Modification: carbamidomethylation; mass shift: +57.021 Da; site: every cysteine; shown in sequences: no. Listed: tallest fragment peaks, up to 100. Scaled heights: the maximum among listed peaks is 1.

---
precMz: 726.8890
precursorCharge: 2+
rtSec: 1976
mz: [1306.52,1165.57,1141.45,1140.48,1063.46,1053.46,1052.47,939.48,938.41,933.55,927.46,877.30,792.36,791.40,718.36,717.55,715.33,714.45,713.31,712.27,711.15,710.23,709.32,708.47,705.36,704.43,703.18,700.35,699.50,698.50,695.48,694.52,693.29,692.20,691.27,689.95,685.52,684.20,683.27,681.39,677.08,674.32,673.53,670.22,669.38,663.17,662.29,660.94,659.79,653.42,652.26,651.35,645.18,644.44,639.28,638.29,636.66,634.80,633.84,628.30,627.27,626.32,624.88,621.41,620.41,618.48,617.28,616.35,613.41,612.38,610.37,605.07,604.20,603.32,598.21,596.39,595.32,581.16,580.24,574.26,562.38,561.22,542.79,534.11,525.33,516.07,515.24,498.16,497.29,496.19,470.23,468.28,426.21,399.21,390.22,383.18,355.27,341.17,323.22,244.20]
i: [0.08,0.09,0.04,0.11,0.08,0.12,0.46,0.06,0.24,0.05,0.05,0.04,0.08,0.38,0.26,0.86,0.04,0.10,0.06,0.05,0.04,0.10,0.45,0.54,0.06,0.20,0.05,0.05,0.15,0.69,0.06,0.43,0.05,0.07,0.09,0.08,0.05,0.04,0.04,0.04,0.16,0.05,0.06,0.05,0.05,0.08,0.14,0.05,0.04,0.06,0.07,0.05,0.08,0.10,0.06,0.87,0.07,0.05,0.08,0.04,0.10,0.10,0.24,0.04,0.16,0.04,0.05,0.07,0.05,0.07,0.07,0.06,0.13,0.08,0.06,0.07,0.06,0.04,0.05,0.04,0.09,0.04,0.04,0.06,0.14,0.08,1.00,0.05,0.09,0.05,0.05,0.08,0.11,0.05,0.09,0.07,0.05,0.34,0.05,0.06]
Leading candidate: VSTINFSTNVTAAK 99%
Modifications: none
Elemental formula: C63H105N17O22
Calculated monoisotopic mass: 1451.7620 Da
Precursor mass error: +1.0 ppm
Bond coverage: 9 of 13
Measured neutral mass: 1451.763 Da
Specificity: one end was not made by the enzyme
Interpreted peaks:
383.18  b4-H2O
390.22  y4
497.29  b5-H2O
515.24  b5
516.07  b5 M+1
603.32  y6
624.88  y12-H2O++
633.84  y12++
644.44  b6-H2O
645.18  b6-NH3
662.29  b6
663.17  b6 M+1
704.43  y7
705.36  y7 M+1
717.55  precursor-H2O++
791.40  y8
792.36  y8 M+1
938.41  y9
939.48  y9 M+1
1052.47  y10
1053.46  y10 M+1
1063.46  b10
1165.57  y11
1306.52  b13

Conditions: Conditions of this sample: run type: standard; material: synthetic tryptic peptide pool. Instrument: Orbitrap Fusion ETD (fragmentation by CID). Fragment tolerance: 0.5 m/z. Source: synthetic peptides.